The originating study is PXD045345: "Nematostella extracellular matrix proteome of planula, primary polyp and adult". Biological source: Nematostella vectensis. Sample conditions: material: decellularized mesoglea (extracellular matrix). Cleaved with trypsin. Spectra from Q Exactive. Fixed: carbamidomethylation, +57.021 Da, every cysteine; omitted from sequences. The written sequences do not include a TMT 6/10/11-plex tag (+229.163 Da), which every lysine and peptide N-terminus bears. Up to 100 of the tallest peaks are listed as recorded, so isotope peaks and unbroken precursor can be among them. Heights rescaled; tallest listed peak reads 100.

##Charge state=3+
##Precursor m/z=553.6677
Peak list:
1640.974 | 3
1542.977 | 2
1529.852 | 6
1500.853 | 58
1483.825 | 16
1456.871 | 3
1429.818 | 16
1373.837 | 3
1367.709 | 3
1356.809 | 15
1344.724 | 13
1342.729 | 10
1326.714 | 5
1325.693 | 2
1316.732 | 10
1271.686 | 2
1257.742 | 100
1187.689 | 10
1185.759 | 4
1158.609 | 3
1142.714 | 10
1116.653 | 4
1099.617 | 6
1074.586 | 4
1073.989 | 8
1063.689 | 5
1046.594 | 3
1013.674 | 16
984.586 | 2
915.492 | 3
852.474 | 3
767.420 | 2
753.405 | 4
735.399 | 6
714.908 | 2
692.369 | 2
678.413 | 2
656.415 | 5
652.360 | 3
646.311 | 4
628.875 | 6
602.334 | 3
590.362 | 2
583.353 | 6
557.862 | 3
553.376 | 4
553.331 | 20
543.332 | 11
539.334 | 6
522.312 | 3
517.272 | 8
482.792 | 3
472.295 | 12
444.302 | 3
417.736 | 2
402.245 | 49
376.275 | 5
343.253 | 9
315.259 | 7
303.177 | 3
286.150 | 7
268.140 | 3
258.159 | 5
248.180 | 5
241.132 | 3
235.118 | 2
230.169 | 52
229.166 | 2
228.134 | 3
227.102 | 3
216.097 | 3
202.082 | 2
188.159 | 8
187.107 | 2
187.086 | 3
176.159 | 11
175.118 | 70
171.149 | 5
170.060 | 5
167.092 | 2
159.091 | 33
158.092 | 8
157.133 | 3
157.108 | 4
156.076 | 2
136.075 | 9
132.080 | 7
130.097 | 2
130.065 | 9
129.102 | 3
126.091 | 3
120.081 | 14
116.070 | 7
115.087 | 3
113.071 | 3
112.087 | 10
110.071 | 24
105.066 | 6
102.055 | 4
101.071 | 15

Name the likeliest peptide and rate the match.
1. LEALKEDVQR (high)

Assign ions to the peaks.
1257.742 b7+, 175.118 y1+, 230.169 tag ion, 402.245 y3+, 1013.674 b5+, 101.071 imm Q, 1356.809 b8+, 472.295 b2+, 543.332 b3+, 1316.732 y9+, 112.087 imm R-NH3, 1142.714 b6+, 1187.689 y8+, 343.253 b1+, 158.092 y1-NH3+, 517.272 y4+, 286.150 y2-NH3+, 315.259 a1+, 1099.617 y7-NH3+, 656.415 b4+, 1116.653 y7+, 646.311 y5+, 102.055 imm E, 157.108 y1-H2O+, 303.177 y2+, 444.302 a2+, 602.334 internal KED, 228.134 internal VQ

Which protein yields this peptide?
Cell division cycle 5-related protein (cdc5l, A7SD85), residues 768 to 777.

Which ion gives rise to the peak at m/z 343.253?
The signal at m/z 343.253 is annotated b1+: the first residue (L), charge 1+.

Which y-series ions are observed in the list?
y1, y2, y3, y4, y5, y7, y8 and y9.